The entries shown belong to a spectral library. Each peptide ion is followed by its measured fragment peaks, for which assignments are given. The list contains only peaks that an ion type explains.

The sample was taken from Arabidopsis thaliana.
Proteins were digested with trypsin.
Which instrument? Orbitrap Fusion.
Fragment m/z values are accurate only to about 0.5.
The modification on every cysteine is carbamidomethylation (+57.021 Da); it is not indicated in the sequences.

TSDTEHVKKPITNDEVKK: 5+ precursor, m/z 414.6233
129.13(100) y1-H2O | 147.09(24) y1 | 161.06(18) a2 | 171.13(7) b2-H2O | 189.08(14) b2 |
203.09(16) b4^2+ | 257.14(18) y2-H2O | 275.26(22) y2 | 374.21(16) y3 | 387.14(9) b4-H2O |
417.15(6) y7^2+ | 485.32(6) y4-H2O | 503.29(8) y4 | 522.39(7) y9^2+ | 589.51(9) y15^3+ |
618.38(9) y5 | 732.39(8) y6 | 833.44(20) y7 | 834.49(10) y7 13C | 1026.60(6) b9 |
1043.61(13) y9 | 1044.62(6) y9 13C
Assignment confidence: firm, 99%

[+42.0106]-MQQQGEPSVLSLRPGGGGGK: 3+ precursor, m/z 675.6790
129.10(32) y1-H2O | 146.08(16) a1 | 174.12(18) b1 | 187.12(12) y2-NH3 | 216.79(17) y6^2+ |
302.15(16) b2 | 549.39(12) y12^2+ | 593.02(15) y13^2+ | 641.54(100) y14^2+ | 734.62(23) y16^2+ |
798.47(16) y9 or y17^2+ | 854.61(21) b16^2+ | 885.50(18) y10 | 998.65(29) y11 | 999.62(12) y11 13C |
1097.73(12) y12 | 1281.68(29) y14
Assignment confidence: firm, 99%

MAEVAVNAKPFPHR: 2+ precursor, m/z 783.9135
175.09(49) a2 or y1 | 203.12(24) b2 | 332.15(70) b3 | 409.24(29) y3 | 431.25(21) b4 |
502.30(31) b5 | 601.22(19) b6 | 635.32(15) y5-H2O | 653.40(100) y5 | 654.33(34) y5 13C |
718.49(19) y13^2+ | 781.58(27) y6 | 786.41(15) b8 | 852.56(34) y7 | 966.52(76) y8 |
967.47(50) y8 13C | 1065.57(46) y9 | 1066.70(24) y9 13C | 1136.61(57) y10 | 1137.62(38) y10 13C |
1235.82(23) y11
Assignment confidence: firm, 99%

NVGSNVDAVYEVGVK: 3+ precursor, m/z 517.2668
136.10(32) immonium Y | 147.18(20) y1 | 186.20(59) a2 | 214.16(28) b2 | 246.17(7) y2 |
286.22(9) y3-NH3 or b6^2+ | 303.30(38) y3 | 340.17(7) b4-H2O | 358.21(10) b4 | 402.32(41) y4 |
454.20(9) b5-H2O | 455.24(10) b5-NH3 | 472.25(11) b5 | 513.32(7) y5-H2O | 531.50(19) y5 or y10-NH3^2+ |
554.30(11) b6-NH3 | 571.28(13) b6 | 686.26(9) b7 | 694.48(100) y6 | 695.44(36) y6 13C |
793.51(31) y7 | 794.47(11) y7 13C | 864.48(14) y8 | 979.52(24) y9 | 980.49(13) y9 13C
Assignment confidence: firm, 99%

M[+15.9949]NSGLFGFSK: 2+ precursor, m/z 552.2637
129.17(72) y1-H2O | 147.14(39) y1 | 216.08(20) y2-H2O | 234.17(68) y2 or a2 | 245.09(23) b2-NH3 |
262.02(38) b2 | 321.00(22) a3 | 381.23(33) y3 | 420.24(20) y4-H2O | 438.34(100) y4 |
439.27(21) y4 13C | 502.22(20) b5-NH3 | 585.17(92) y5 | 586.19(25) y5 13C | 755.51(52) y7 |
842.55(68) y8 | 843.51(22) y8 13C | 956.45(28) y9
Assignment confidence: firm, 99%